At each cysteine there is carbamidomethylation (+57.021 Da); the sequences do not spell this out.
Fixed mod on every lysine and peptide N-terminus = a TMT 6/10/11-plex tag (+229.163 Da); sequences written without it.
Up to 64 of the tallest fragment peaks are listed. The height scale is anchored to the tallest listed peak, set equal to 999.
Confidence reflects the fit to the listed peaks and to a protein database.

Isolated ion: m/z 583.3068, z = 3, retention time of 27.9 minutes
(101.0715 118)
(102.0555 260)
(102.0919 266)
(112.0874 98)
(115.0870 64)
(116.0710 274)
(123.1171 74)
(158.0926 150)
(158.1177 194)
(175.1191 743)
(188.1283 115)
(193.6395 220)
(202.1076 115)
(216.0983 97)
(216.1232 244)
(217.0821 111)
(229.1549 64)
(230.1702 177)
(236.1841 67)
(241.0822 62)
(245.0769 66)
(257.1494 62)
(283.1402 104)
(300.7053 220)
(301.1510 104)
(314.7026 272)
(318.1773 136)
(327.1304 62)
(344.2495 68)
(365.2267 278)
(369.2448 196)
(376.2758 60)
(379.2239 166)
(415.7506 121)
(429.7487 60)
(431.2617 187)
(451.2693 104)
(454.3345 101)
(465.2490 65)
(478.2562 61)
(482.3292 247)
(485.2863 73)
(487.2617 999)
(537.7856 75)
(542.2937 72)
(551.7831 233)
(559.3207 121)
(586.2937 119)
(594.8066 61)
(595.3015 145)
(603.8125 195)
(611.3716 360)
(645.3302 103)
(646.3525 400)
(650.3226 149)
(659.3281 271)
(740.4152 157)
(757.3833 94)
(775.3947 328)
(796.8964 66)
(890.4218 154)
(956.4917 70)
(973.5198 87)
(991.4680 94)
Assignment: RLEETDESQLE[Methyl]R - high, 90%
Theoretical neutral mass: 1746.8951 Da
Backbone bonds with an ion: 10 of 11
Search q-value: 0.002
Taxon: Mus musculus
Measured neutral mass: 1746.899 Da
Fragment ions: 175.12 is y1+ | 318.18 is y2+ | 431.26 is y3+ | 559.32 is y4+ | 646.35 is y5+ | 775.39 is y6+ | 890.42 is y7+ | 991.47 is y8+ | 193.64 is b1++ | 314.70 is b3++ | 379.22 is b4++ | 429.75 is b5++ | 973.52 is b6+ | 487.26 is b6++ | 551.78 is b7++ | 595.30 is b8++ | 659.33 is b9++ | 158.09 is y1-NH3+ | 301.15 is y2-NH3+ | 542.29 is y4-NH3+ | 757.38 is y6-H2O+ | 482.33 is b2-NH3+ | 611.37 is b3-NH3+ | 740.42 is b4-NH3+ | 956.49 is b6-NH3+ | 478.26 is b6-H2O++ | 586.29 is b8-H2O++ | 650.32 is b9-H2O++ | 216.10 is internal SQ | 217.08 is internal TD | 229.15 is internal LE[Methyl]-CO | 245.08 is internal DE | 257.15 is internal LE[Methyl] | 101.07 is imm. Q | 102.06 is imm. E | 112.09 is imm. R-NH3 | 230.17 is whole tag

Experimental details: The sample material stems from Mus musculus. The sample: strain: C57BL/6 background; material: tibialis anterior muscle; health: mixed: healthy and Duchenne muscular dystrophy models; multiplexed genotypes: wild type, mdx, mdx52 (3 mice each); fraction: IEF fraction 39. Digest: trypsin. Fragmentation: HCD; instrument: Q Exactive.